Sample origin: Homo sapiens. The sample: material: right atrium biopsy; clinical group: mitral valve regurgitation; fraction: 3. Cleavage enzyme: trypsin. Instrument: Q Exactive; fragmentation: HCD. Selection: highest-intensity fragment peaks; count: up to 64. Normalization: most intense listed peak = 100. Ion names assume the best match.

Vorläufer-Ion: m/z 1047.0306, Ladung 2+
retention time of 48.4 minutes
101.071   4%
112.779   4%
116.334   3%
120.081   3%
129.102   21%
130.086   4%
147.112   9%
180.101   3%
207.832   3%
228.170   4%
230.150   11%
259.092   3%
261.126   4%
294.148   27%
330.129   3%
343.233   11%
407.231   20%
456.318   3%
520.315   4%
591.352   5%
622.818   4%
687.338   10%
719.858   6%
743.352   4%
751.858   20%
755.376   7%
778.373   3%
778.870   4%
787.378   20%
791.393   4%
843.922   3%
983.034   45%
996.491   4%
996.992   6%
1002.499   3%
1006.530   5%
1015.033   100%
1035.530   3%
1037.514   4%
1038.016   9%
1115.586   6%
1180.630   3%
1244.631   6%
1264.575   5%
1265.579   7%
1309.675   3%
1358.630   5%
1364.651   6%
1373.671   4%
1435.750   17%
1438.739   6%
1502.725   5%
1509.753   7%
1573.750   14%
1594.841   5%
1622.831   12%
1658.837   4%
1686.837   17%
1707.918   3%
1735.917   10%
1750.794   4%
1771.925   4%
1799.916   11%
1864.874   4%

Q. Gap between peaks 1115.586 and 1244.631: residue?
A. The gap amounts to 129.045; the matching residue is glutamate (E) at residue mass 129.043.

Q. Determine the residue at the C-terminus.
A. Lysine, K.

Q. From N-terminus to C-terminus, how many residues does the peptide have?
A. 17 residues.

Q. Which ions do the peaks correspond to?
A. {"101.071": "imm(Q)", "129.102": "y1-H2O+", "130.086": "y1-NH3+", "147.112": "y1+", "230.150": "y2-CH4SO+", "294.148": "y2+", "330.129": "int. EEA", "343.233": "y3-CH4SO+", "407.231": "y3+", "456.318": "y4-CH4SO+", "520.315": "y4+", "591.352": "y5+", "622.818": "b10++", "687.338": "b11++", "743.352": "b12-NH3++", "751.858": "b12++", "778.373": "b13-H2O++", "778.870": "b13-NH3++", "787.378": "b13++", "843.922": "b14++", "1002.499": "b8+", "1015.033": "p-CH4SO++", "1115.586": "b9+", "1180.630": "b10-CH4SO+", "1244.631": "b10+", "1309.675": "b11-CH4SO+", "1373.671": "b11+", "1502.725": "b12+", "1509.753": "b13-CH4SO+", "1573.750": "b13+", "1622.831": "b14-CH4SO+", "1658.837": "a14+", "1686.837": "b14+", "1735.917": "b15-CH4SO+", "1771.925": "a15+", "1799.916": "b15+"}

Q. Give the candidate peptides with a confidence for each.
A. TLQM(+15.99)LRENLEEEAIIM(+15.99)K
Match probability: 0.99

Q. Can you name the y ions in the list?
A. y1, y2, y3, y4 and y5.